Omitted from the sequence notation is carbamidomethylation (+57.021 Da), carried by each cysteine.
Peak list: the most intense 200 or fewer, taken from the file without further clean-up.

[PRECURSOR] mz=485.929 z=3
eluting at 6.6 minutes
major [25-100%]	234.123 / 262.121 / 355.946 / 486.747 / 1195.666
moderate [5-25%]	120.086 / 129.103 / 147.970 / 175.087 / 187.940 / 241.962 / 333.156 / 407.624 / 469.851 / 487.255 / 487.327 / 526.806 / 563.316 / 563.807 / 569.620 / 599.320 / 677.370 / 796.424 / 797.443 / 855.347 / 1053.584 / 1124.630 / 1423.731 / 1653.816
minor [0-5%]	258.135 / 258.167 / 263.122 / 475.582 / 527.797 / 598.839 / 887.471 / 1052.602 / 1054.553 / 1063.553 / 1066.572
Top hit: NFAAAGKPQLHSSK
Estimated probability: 90%
PTMs: none
Elemental formula: C64H102N20O19
Calculated mass: 1454.7630 Da
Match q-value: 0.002
Stretches of unproven order: N1-F2, A5-K7, P8-K14
Assignments: 129.103 (y(1)-H2O) | 234.123 (a(2)) | 262.121 (b(2)) | 263.122 (b(2)+i) | 333.156 (b(3)) | 526.806 (y(10)^2) | 796.424 (y(7)) | 1052.602 (y(10))

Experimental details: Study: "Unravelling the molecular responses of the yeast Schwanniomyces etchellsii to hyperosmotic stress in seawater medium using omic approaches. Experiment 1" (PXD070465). Sample conditions: organism: Schwanniomyces etchellsii; strain: CECT 11406; material: yeast cells. Digestion of the proteins employed trypsin. Tandem mass spectra were obtained on TripleTOF 6600+.